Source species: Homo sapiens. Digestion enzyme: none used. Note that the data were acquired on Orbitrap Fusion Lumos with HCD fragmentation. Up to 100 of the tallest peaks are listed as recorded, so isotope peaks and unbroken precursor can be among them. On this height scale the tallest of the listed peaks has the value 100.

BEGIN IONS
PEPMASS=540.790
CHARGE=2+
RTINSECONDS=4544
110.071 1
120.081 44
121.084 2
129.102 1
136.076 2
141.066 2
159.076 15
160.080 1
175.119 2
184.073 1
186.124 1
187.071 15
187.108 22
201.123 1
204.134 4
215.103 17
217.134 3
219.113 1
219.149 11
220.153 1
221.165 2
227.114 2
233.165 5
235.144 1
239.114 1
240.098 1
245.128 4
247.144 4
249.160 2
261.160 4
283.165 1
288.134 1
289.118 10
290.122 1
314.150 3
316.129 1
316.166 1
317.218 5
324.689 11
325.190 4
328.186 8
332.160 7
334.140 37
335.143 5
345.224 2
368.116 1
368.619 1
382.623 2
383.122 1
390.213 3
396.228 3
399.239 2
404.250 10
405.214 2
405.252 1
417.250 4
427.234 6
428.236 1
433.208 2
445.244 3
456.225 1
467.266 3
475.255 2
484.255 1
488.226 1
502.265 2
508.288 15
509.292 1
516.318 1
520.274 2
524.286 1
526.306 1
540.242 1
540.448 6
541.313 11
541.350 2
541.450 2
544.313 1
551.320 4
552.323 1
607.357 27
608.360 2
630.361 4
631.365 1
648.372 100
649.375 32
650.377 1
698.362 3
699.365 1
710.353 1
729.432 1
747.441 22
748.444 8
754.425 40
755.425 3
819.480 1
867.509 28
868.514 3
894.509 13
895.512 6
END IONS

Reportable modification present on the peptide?
Nope.

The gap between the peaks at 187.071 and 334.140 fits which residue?
Delta = 147.069; match: phenylalanine (F) (residue mass 147.068).

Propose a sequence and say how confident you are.
DAFVPFSIGK
Assignment confidence: 99%
Alternative assignments: nothing close

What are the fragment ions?
immonium F 120.081
immonium F isotope 121.084
y1-H2O+ 129.102
a2+ 159.076
a2+ isotope 160.080
y2-H2O+ 186.124
b2+ 187.071
y2-NH3+ 187.108
internal SI 201.123
y2+ 204.134
internal PF-CO 217.134
internal AF 219.113
internal FV-CO 219.149
internal FV-CO isotope 220.153
internal PF 245.128
internal FV 247.144
internal PFS-H2O 314.150
b3-H2O+ 316.129
y3+ 317.218
y6++ 324.689
y6++ isotope 325.190
internal PFS 332.160
b3+ 334.140
b3+ isotope 335.143
y4+ 404.250
a4+ 405.214
y4+ isotope 405.252
b4+ 433.208
internal PFSI 445.244
internal PFSIG 502.265
y5+ 551.320
y5+ isotope 552.323
y6-H2O+ 630.361
y6-H2O+ isotope 631.365
y6+ 648.372
y6+ isotope 649.375
y6+ 2nd isotope 650.377
y7-H2O+ 729.432
y7+ 747.441
y7+ isotope 748.444
y8+ 894.509
y8+ isotope 895.512